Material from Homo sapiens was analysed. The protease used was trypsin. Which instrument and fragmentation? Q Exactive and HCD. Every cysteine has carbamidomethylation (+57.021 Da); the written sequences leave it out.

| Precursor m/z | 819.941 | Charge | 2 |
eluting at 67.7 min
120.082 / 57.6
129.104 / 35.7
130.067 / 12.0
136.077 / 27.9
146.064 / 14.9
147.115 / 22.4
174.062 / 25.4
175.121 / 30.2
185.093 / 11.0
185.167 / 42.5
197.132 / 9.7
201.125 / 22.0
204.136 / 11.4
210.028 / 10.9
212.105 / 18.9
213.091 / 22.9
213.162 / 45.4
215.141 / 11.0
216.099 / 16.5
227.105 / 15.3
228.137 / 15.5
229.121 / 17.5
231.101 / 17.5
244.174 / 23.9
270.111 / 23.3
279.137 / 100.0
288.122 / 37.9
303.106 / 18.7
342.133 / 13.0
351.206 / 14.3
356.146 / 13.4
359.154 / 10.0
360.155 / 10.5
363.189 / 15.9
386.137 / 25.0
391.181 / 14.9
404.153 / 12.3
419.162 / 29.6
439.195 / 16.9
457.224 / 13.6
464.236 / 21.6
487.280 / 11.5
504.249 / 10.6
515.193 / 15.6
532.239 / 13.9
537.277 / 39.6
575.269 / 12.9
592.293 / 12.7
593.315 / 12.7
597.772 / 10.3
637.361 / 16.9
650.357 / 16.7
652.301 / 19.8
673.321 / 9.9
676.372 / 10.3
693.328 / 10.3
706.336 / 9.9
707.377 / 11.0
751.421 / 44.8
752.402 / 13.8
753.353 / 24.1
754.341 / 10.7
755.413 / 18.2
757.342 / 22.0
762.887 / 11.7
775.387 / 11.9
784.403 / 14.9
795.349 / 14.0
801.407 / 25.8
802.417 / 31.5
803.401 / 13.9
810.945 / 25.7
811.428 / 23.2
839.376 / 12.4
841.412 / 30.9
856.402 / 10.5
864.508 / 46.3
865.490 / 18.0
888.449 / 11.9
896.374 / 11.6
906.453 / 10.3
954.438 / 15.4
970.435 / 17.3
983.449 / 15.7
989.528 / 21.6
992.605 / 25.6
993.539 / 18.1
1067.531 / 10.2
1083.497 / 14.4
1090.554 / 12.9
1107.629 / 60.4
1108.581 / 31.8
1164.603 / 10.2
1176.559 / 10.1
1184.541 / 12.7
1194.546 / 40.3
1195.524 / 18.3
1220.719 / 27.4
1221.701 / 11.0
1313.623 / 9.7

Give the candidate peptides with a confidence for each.
ASEMIDKLTLTFNR (very high, 99%)

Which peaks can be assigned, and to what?
175.121  y1
537.277  y4
650.357  y5
751.421  y6
864.508  y7
992.605  y8
1107.629  y9
1220.719  y10
676.372  y11++
784.403  y13++
288.122  b3
419.162  b4
532.239  b5
775.387  b7
888.449  b8
270.111  b3-H2O
757.342  b7-H2O
593.315  b11-H2O++
504.249  a5
810.945  p-H2O++
811.428  p-NH3++
120.082  imm. F

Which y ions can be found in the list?
y1, y4, y5, y6, y7, y8, y9, y10, y11 and y13.